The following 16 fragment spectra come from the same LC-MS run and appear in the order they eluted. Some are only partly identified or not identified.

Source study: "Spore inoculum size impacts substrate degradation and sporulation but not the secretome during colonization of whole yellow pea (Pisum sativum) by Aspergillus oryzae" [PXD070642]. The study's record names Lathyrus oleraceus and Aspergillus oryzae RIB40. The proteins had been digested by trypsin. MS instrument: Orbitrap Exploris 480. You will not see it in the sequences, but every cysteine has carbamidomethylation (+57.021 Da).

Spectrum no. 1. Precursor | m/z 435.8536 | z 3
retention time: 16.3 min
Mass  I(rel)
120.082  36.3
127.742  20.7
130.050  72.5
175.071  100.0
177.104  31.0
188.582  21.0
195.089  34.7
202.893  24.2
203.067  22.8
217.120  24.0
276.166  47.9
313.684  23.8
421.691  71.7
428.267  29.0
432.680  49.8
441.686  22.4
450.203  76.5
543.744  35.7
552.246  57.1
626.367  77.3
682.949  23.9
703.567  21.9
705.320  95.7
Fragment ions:
276.17: y2+
705.32: y6+
421.69: y7++
450.20: y8++
552.25: y10++
203.07: b2+
441.69: y8-NH3++
175.07: a2+
195.09: internal-GH
120.08: immonium F
Plausible peptides: {"DSGFGHGQDETR": 0.90}
PTMs: none
Matched intensity: 55%

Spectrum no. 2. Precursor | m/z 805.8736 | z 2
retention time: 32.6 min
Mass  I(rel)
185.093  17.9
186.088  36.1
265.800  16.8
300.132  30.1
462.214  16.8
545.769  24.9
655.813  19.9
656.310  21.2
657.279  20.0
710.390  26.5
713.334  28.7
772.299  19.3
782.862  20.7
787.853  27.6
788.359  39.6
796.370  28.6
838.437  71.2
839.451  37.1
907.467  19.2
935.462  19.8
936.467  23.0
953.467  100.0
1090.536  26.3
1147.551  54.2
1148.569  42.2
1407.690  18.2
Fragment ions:
710.39: y6+
838.44: y8+
953.47: y9+
1090.54: y10+
545.77: y10++
1147.55: y11+
655.81: y12++
186.09: b2+
300.13: b3+
657.28: b6+
772.30: b7+
935.46: y9-H2O+
796.37: parent-H2O++
656.31: y12++ M+1
936.47: y9-H2O+ M+1
Plausible peptides: {"GQNYGHN[+0.9840]GATTVSFR selected as M+1": 0.75}

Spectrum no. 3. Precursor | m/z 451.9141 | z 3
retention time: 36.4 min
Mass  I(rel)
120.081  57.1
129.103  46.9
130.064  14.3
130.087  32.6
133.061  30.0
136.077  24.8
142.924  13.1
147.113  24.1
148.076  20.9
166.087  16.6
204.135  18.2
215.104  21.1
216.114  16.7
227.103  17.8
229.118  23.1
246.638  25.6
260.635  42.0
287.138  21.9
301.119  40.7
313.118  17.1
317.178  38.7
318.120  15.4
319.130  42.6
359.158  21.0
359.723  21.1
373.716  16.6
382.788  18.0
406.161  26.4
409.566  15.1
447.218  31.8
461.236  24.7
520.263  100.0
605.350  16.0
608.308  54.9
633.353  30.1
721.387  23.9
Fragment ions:
147.11: y1+
461.24: y5+
608.31: y6+
721.39: y7+
520.26: b4+
260.64: b4++
633.35: b5+
317.18: b5++
373.72: b6++
129.10: y1-H2O+
130.09: y1-NH3+
605.35: a5+
120.08: immonium F
Plausible peptides: {"ERPHLIFGEGAK": 0.90}
PTMs: none
Matched intensity: 50%

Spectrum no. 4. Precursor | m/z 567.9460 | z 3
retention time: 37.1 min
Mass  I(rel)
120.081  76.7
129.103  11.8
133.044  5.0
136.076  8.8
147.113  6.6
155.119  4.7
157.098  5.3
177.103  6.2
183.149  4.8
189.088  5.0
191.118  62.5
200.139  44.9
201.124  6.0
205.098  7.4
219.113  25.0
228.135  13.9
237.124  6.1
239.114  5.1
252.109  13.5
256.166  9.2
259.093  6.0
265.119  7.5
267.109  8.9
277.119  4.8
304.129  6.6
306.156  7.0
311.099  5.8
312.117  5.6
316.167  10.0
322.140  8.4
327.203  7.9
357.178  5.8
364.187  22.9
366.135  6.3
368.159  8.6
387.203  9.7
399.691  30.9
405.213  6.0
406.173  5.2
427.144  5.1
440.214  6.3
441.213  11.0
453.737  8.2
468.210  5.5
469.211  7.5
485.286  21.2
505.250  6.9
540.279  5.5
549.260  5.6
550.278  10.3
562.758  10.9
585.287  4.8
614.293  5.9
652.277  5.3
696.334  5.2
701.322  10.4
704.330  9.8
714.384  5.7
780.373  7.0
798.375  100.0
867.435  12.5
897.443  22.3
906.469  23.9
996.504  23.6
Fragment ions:
147.11: y1+
614.29: y5+
701.32: y6+
798.38: y7+
399.69: y7++
897.44: y8+
996.50: y9+
219.11: b2+
704.33: b7+
129.10: y1-H2O+
191.12: a2+
157.10: internal-GV
228.14: internal-AGV
252.11: internal-HN
256.17: internal-GVV
259.09: internal-EE
277.12: internal-FE
327.20: internal-AGVV
357.18: internal-EAGV
120.08: immonium F
Plausible peptides: {"AFEEAGVVVPSSHNEK selected as M+2": 0.90}
PTMs: none
Matched intensity: 54%

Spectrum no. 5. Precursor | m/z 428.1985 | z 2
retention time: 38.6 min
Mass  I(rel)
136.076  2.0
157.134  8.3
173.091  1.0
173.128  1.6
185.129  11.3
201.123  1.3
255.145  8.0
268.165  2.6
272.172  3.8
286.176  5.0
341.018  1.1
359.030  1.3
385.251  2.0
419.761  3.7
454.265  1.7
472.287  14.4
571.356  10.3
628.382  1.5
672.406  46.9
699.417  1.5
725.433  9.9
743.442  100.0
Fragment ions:
201.12: a2+
136.08: immonium Y
Plausible peptides: {"LDYIQGM[+15.9949]": 0.40}

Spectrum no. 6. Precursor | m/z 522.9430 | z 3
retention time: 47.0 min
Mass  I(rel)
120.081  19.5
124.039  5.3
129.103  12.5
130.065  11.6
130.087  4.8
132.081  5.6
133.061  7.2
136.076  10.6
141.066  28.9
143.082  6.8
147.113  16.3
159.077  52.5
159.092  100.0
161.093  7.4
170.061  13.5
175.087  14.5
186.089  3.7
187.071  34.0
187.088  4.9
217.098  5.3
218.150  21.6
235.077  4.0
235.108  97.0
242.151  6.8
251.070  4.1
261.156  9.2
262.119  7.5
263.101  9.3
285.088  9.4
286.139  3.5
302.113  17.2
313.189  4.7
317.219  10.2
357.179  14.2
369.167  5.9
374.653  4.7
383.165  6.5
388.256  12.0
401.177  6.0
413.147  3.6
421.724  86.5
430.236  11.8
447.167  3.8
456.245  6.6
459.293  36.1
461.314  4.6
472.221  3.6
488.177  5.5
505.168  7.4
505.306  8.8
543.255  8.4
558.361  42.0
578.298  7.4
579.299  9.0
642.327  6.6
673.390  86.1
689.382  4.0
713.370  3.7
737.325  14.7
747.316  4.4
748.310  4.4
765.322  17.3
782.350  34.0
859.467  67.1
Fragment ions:
147.11: y1+
129.10: y1-H2O+
130.09: y1-NH3+
161.09: a2+
159.09: immonium W
Plausible peptides: {"STGAGALSVWTHHLK selected as M+2": 0.25}

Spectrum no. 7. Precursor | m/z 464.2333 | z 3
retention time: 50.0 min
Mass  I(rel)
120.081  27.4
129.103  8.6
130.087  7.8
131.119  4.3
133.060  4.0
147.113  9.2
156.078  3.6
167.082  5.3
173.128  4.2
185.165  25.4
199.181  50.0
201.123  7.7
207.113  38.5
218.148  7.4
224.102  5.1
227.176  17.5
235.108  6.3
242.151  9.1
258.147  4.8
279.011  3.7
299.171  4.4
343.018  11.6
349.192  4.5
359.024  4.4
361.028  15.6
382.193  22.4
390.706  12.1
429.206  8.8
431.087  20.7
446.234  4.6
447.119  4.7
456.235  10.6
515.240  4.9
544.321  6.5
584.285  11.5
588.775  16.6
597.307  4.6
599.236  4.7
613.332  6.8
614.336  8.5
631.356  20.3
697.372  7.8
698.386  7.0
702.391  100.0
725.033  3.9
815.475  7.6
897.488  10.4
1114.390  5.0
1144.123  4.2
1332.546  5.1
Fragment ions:
147.11: y1+
218.15: y2+
349.19: y3+
429.21: y7++
515.24: y9++
588.78: y10++
456.24: b8++
129.10: y1-H2O+
130.09: y1-NH3+
201.12: y2-NH3+
185.17: a2+
120.08: immonium F
Plausible peptides: {"LVFGDHIEEMAK selected as M+2": 0.99}
PTMs: none
Matched intensity: 23%

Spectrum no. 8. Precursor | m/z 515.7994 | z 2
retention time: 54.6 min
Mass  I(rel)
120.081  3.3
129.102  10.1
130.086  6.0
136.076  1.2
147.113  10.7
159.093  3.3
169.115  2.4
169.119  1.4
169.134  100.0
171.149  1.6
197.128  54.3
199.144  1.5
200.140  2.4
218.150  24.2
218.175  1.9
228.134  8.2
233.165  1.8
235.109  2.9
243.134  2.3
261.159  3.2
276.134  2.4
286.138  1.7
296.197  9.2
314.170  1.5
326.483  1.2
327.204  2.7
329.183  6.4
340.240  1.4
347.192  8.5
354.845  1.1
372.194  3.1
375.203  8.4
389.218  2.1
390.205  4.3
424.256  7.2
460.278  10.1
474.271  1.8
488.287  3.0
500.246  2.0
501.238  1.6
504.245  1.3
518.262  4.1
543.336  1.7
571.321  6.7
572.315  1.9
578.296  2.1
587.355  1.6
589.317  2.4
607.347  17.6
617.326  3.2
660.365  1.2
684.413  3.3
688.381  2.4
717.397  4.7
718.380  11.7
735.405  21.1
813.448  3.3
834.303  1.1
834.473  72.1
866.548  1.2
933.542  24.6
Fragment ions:
147.11: y1+
218.15: y2+
347.19: y3+
460.28: y4+
607.35: y5+
735.41: y6+
834.47: y7+
933.54: y8+
197.13: b2+
296.20: b3+
424.26: b4+
571.32: b5+
684.41: b6+
813.45: b7+
129.10: y1-H2O+
130.09: y1-NH3+
200.14: y2-H2O+
329.18: y3-H2O+
717.40: y6-H2O+
718.38: y6-NH3+
169.13: a2+
171.15: internal-VV-CO
199.14: internal-VV
228.13: internal-VQ
233.17: internal-FL-CO
243.13: internal-LE
261.16: internal-FL
276.13: internal-QF
314.17: internal-LEA
327.20: internal-VVQ
372.19: internal-FLE-H2O
375.20: internal-VQF
389.22: internal-QFL
390.21: internal-FLE
474.27: internal-VVQF
488.29: internal-VQFL
518.26: internal-QFLE
120.08: immonium F
Plausible peptides: {"PVVQFLEAK": 0.99}
PTMs: none
Matched intensity: 92%

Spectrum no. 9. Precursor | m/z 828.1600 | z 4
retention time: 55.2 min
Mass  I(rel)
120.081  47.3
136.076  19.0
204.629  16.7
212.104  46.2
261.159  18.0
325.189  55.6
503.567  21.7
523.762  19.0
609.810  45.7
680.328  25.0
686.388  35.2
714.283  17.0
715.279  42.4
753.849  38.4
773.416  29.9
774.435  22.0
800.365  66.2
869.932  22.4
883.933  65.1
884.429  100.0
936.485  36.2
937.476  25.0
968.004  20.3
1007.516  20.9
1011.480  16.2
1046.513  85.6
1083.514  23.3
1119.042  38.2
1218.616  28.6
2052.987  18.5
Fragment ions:
261.16: y2+
686.39: y6+
773.42: y7+
936.49: y8+
1007.52: y9+
1218.62: y11+
609.81: y11++
1046.51: b9+
523.76: b9++
680.33: b13++
753.85: b14++
883.93: b16++
212.10: internal-NP
325.19: internal-PLN
120.08: immonium F
136.08: immonium Y
884.43: b16++ M+1
Plausible peptides: {"VPVHNNNRDGAGQM[+15.9949]FIPLNPNAYSPNTLNK selected as M+1": 0.80, "VPVHNNNRDGAGQM[+15.9949]FIPLN[+0.9840]PNAYSPNTLNK": 0.05}

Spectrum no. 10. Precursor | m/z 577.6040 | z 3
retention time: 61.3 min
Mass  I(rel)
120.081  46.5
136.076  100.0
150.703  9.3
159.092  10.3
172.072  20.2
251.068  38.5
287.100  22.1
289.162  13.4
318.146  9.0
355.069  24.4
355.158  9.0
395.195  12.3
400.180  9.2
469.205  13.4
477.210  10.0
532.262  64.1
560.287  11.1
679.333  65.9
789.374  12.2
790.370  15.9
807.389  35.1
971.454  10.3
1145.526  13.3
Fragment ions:
289.16: y2+
532.26: y4+
679.33: y5+
807.39: y6+
172.07: b2+
287.10: b3+
400.18: b4+
790.37: y6-NH3+
477.21: y7-NH3++
469.21: b5-H2O+
120.08: immonium F
136.08: immonium Y
159.09: immonium W
Plausible peptides: {"NGDLSVSSYQFGWNR selected as M+1": 0.99}
PTMs: none
Matched intensity: 74%

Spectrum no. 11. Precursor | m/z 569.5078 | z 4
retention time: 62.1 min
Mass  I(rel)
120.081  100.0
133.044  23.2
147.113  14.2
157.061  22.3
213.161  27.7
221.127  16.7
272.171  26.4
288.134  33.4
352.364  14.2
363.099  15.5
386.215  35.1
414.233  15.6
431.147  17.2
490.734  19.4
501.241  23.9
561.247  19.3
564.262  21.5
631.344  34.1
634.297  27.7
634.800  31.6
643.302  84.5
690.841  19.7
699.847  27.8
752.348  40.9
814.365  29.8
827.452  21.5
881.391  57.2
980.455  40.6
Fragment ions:
272.17: y2+
386.22: y3+
501.24: y4+
752.35: y6+
881.39: y7+
980.46: y8+
490.73: y8++
564.26: y9++
643.30: y11++
699.85: y12++
363.10: b3+
634.30: y11-H2O++
690.84: y12-H2O++
120.08: immonium F
133.04: immonium C(cam)
634.80: y11-H2O++ M+1
Plausible peptides: {"SDCPDSTLLGTFVENHDNPR selected as M+1": 0.99}
PTMs: only the fixed ones
Matched intensity: 69%

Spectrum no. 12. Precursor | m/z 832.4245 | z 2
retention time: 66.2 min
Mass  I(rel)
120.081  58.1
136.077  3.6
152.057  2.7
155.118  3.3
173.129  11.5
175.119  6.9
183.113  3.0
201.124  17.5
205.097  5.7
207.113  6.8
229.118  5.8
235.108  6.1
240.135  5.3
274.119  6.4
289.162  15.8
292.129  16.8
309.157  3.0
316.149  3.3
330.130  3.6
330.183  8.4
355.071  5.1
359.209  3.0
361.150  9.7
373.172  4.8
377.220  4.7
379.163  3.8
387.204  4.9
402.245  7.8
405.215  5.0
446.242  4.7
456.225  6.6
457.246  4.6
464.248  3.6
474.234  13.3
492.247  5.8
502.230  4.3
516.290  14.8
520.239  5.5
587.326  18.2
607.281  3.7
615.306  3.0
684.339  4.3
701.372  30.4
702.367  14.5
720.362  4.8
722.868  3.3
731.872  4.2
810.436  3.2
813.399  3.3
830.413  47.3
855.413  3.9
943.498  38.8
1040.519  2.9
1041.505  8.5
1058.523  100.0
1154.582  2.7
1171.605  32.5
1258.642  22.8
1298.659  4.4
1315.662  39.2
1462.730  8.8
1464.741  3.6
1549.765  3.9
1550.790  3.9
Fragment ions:
175.12: y1+
289.16: y2+
402.25: y3+
516.29: y4+
587.33: y5+
701.37: y6+
830.41: y7+
943.50: y8+
1058.52: y9+
1171.61: y10+
1258.64: y11+
1315.66: y12+
1462.73: y13+
731.87: y13++
1549.77: y14+
201.12: b2+
405.22: b4+
492.25: b5+
720.36: b7+
684.34: y6-NH3+
1040.52: y9-H2O+
1041.51: y9-NH3+
1154.58: y10-NH3+
722.87: y13-H2O++
183.11: b2-H2O+
330.18: b3-H2O+
387.20: b4-H2O+
474.23: b5-H2O+
173.13: a2+
377.22: a4+
464.25: a5+
205.10: internal-FG
207.11: internal-SF-CO
229.12: internal-ID
235.11: internal-SF
274.12: internal-SFG-H2O
292.13: internal-SFG
316.15: internal-SID
373.17: internal-GSID
379.16: internal-SFGS
120.08: immonium F
Plausible peptides: {"LSFGSIDLENANINR selected as M+1": 0.99}
PTMs: none
Matched intensity: 85%

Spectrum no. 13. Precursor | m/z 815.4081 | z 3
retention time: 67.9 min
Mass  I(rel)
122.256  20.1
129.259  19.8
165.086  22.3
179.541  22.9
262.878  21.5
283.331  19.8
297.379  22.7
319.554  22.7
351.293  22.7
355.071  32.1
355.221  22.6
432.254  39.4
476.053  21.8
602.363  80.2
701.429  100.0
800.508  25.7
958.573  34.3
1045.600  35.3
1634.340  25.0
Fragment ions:
432.25: y4+
602.36: y6+
701.43: y7+
800.51: y8+
958.57: y10+
1045.60: y11+
Plausible peptides: {"GFCIGDHGGPVVDSSGTVVGIISGR selected as M+1": 0.90}
PTMs: only the fixed ones
Matched intensity: 52%

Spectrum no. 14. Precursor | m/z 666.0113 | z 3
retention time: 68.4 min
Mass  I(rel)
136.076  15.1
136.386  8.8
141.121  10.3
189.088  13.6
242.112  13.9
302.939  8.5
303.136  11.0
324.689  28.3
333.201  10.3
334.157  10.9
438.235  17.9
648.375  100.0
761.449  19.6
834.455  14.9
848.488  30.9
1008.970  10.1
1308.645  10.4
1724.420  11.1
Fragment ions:
438.24: y3+
648.38: y5+
324.69: y5++
761.45: y6+
848.49: y7+
189.09: b2+
242.11: b3-H2O+
Plausible peptides: {"TSAAASSISGSDLSIPITW[+3.9949]K": 0.40}

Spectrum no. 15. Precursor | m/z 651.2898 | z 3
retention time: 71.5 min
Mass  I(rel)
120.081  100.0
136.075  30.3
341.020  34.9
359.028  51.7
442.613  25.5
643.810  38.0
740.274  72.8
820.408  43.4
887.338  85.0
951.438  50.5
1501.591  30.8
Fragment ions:
820.41: y8+
951.44: y9+
740.27: b6+
887.34: b7+
120.08: immonium F
Plausible peptides: {"HEDDGWFLMSEAASIDK selected as M+1": 0.90}
PTMs: none
Matched intensity: 62%

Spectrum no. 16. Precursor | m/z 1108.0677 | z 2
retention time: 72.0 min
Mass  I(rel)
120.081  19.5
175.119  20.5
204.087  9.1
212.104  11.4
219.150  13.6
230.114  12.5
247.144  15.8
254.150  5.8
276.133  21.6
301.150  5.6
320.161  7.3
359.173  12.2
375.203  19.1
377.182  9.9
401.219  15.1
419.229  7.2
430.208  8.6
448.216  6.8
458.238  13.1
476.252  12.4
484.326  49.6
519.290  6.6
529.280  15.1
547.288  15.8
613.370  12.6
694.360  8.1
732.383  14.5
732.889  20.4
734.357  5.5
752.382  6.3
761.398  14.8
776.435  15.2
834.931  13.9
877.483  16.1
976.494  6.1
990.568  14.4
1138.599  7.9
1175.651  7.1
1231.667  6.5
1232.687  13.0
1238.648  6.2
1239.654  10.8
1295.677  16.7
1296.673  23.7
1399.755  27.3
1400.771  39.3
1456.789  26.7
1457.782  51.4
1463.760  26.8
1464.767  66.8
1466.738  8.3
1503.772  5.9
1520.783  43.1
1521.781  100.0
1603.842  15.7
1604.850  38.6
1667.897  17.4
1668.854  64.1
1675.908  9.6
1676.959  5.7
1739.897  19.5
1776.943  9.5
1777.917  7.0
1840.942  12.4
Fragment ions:
175.12: y1+
484.33: y4+
613.37: y5+
776.44: y6+
877.48: y7+
990.57: y8+
1238.65: y10+
1295.68: y11+
1463.76: y13+
732.38: y13++
1520.78: y14+
247.14: b2+
375.20: b3+
476.25: b4+
547.29: b5+
694.36: b6+
976.49: b10+
1231.67: y11-CH4SO+
1399.76: y13-CH4SO+
1456.79: y14-CH4SO+
1503.77: y14-NH3+
752.38: y14-NH3++
458.24: b4-H2O+
529.28: b5-H2O+
734.36: b7-NH3+
219.15: a2+
519.29: a5+
212.10: internal-AGT-H2O
230.11: internal-AGT
276.13: internal-AFG
301.15: internal-QTA
320.16: internal-TAF
359.17: internal-FQT-H2O
377.18: internal-FQT
120.08: immonium F
732.89: y13++ M+1
1239.65: y10+ M+1
1296.67: y11+ M+1
1457.78: y14-CH4SO+ M+1
1464.77: y13+ M+1
1521.78: y14+ M+1
Plausible peptides: {"VFQTAFGPAGTM[+15.9949]LTYEPIVR selected as M+1": 0.99}
PTMs: oxidation on M12
Matched intensity: 70%